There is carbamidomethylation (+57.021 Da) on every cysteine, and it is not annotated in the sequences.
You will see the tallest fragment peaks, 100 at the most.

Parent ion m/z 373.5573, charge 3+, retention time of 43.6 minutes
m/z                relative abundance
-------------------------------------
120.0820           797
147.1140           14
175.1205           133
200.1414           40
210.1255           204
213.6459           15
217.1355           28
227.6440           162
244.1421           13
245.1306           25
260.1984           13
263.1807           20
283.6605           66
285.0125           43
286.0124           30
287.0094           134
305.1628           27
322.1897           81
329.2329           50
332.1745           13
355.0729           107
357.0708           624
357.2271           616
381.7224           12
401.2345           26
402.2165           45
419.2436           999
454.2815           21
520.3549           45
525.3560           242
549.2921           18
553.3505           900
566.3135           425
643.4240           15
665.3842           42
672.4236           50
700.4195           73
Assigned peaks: 175.1205 is y1 +R, 322.1897 is y2 +F, 419.2436 is y3 +P, 210.1255 is y3 2+, 566.3135 is y4 +F, 283.6605 is y4 2+, 665.3842 is y5 +V, 381.7224 is y6 2+ +P, 244.1421 is b2 +RS, 357.2271 is b3 +L, 454.2815 is b4 +P, 227.6440 is b4 2+, 553.3505 is b5 +V, 700.4195 is b6 +F, 305.1628 is y2-NH3, 401.2345 is y3-H2O, 402.2165 is y3-NH3, 549.2921 is y4-NH3, 329.2329 is a3, 525.3560 is a5, 672.4236 is a6, 217.1355 is int. FP-CO, 245.1306 is int. FP, 120.0820 is imm. F
Ranked matches:
#1 RSLPVFPFR [secure, 99%]
PTMs: none
Monoisotopic mass: 1117.6396 Da
Intensity explained: 82%
Cleavages seen: 7 of 8
Protein's organism: Homo sapiens

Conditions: Source species: Homo sapiens. Digested with trypsin. Peptides were fragmented with HCD.